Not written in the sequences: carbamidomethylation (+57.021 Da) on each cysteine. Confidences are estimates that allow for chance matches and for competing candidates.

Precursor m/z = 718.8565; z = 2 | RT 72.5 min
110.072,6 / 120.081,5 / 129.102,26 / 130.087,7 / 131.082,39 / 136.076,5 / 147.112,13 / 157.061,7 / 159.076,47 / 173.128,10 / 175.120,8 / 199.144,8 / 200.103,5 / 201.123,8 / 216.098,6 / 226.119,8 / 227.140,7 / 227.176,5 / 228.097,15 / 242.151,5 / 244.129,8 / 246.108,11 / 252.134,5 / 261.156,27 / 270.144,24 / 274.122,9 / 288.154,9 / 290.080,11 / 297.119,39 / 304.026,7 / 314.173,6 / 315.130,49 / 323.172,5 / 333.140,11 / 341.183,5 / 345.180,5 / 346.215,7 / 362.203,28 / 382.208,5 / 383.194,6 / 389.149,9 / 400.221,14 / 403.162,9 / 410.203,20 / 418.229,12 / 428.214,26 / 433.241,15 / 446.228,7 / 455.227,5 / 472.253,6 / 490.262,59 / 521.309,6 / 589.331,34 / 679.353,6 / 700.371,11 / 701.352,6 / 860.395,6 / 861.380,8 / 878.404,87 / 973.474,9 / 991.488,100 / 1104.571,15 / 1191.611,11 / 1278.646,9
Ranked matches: {"SASSILCEVGATNK": "99%"}
Modifications: only the fixed ones
Precursor error: +0.5 ppm
Intensity explained: 79%
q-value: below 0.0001
Protein: L-seryl-tRNA(Sec) selenium transferase (selA, A0AAI8MKB4)
Location: 200-213
Species: Helicobacter cinaedi
Identified fragments:
110.072,6 unassigned / 120.081,5 unassigned / 129.102,26 y1-H2O / 130.087,7 y1-NH3 / 131.082,39 a2 / 136.076,5 unassigned / 147.112,13 y1 / 157.061,7 unassigned / 159.076,47 b2 / 173.128,10 internal-SI-CO / 175.120,8 unassigned / 199.144,8 unassigned / 200.103,5 unassigned / 201.123,8 internal-SI / 216.098,6 internal-TN / 226.119,8 unassigned / 227.140,7 unassigned / 227.176,5 internal-IL / 228.097,15 b3-H2O / 242.151,5 unassigned / 244.129,8 y2-NH3 / 246.108,11 b3 / 252.134,5 unassigned / 261.156,27 y2 / 270.144,24 internal-SSI-H2O / 274.122,9 internal-LC / 288.154,9 internal-SSI / 290.080,11 internal-CE / 297.119,39 unassigned / 304.026,7 unassigned / 314.173,6 unassigned / 315.130,49 b4-H2O / 323.172,5 unassigned / 333.140,11 b4 / 341.183,5 unassigned / 345.180,5 y3-NH3 / 346.215,7 unassigned / 362.203,28 y3 / 382.208,5 unassigned / 383.194,6 unassigned / 389.149,9 internal-CEV / 400.221,14 unassigned / 403.162,9 internal-LCE / 410.203,20 unassigned / 418.229,12 a5 / 428.214,26 b5-H2O / 433.241,15 y4 / 446.228,7 b5 / 455.227,5 unassigned / 472.253,6 y5-H2O / 490.262,59 y5 / 521.309,6 unassigned / 589.331,34 y6 / 679.353,6 unassigned / 700.371,11 unassigned / 701.352,6 y7-NH3 / 860.395,6 y8-H2O / 861.380,8 y8-NH3 / 878.404,87 y8 / 973.474,9 y9-H2O / 991.488,100 y9 / 1104.571,15 y10 / 1191.611,11 y11 / 1278.646,9 y12

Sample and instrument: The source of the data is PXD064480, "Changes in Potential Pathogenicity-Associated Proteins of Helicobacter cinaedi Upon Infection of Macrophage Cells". Sample species: Helicobacter cinaedi CCUG 18818 = ATCC BAA-847. Sample conditions: strain: ATCC BAA-847. The proteins had been digested by trypsin. Source instrument: Q Exactive HF.